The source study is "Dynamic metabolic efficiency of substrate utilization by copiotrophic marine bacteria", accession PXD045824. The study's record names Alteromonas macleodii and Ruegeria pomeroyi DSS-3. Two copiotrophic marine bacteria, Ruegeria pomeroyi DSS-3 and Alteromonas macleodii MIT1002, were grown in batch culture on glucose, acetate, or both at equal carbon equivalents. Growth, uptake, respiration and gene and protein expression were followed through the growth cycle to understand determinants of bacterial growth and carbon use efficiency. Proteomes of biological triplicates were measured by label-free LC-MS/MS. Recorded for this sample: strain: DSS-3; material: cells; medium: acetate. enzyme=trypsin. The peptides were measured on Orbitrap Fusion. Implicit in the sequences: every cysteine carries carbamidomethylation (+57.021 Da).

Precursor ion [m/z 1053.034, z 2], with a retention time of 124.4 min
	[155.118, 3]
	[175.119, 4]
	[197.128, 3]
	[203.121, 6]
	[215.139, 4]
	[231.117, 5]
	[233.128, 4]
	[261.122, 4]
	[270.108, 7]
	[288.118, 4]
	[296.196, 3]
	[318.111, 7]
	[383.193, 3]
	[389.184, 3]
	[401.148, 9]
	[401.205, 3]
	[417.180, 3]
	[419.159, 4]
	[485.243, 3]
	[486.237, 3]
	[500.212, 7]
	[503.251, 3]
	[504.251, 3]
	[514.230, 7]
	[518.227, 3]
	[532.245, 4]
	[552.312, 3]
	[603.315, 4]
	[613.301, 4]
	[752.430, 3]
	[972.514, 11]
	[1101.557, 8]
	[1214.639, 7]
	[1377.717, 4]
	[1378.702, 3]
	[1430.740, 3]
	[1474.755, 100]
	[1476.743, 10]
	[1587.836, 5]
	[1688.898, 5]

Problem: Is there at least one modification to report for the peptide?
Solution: No modification to report.

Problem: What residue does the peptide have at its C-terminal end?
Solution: It is arginine (R).

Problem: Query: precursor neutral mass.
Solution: Taking the proton mass 1.00728 off the m/z and then multiplying by 2 gives 2104.053 Da.

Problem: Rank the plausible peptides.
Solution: VMGETIPYLEGYTVYTLR
Probability: 99%

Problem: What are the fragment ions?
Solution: y1 = 175.12, y4 = 552.31, y6 = 752.43, y8 = 972.51, y9 = 1101.56, y10 = 1214.64, y12 = 1474.76, y13 = 1587.84, y14 = 1688.90, b2 = 231.12, b4 = 417.18, b5 = 518.23, b5-H2O = 500.21, b6-H2O = 613.30, a2 = 203.12, a4 = 389.18, int TI-H2O = 197.13, int TI = 215.14, int PY-CO = 233.13, int PY = 261.12, int GET-H2O = 270.11, int GET = 288.12, int MGE = 318.11, int GETI = 401.21, int MGET = 419.16, int PYLE = 503.25

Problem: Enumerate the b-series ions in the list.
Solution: b2, b4 and b5.

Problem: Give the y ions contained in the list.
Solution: y1, y4, y6, y8, y9, y10, y12, y13 and y14.

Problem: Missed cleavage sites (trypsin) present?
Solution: Missed sites: 0.

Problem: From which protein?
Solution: Aldehyde dehydrogenase family protein (SPO0097, Q5LWQ0, Ruegeria pomeroyi), residues 126 to 143.